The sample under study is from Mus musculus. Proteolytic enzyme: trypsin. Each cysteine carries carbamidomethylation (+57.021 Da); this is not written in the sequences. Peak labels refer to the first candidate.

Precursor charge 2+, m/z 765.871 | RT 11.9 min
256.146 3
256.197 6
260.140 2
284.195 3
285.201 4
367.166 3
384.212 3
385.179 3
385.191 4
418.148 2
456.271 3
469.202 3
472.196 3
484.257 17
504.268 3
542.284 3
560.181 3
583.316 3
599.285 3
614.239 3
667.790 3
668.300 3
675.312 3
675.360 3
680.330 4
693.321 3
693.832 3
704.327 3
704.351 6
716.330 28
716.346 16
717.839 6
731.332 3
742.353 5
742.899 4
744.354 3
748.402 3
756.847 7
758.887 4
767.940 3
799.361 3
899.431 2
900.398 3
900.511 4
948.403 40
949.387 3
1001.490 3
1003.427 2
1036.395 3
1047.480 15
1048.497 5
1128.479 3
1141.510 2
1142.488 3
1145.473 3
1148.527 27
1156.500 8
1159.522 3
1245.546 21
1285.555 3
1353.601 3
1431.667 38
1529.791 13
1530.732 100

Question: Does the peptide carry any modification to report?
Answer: None to report.

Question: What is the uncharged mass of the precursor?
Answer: Neutral mass: 1529.727 Da; formula: (m/z − 1.00728) × 2.

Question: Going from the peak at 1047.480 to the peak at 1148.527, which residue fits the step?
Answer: Observed difference: 101.047. Matching residue: threonine (T). Residue mass: 101.048.

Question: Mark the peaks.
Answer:
  504.268 y4
  704.351 y6
  948.403 y8
  1047.480 y9
  1148.527 y10
  1431.667 y12
  716.330 y12++
  484.257 b4
  583.316 b5
  1142.488 b10
  680.330 b6-H2O
  1530.732 precursor

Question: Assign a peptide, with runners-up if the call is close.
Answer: VPWTVDEAEDLEK
Confidence in the match: 99%

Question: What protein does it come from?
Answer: Tetratricopeptide repeat protein 21A (Ttc21a, Q8C0S4), residues 1184 to 1196.

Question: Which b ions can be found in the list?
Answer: b4, b5 and b10.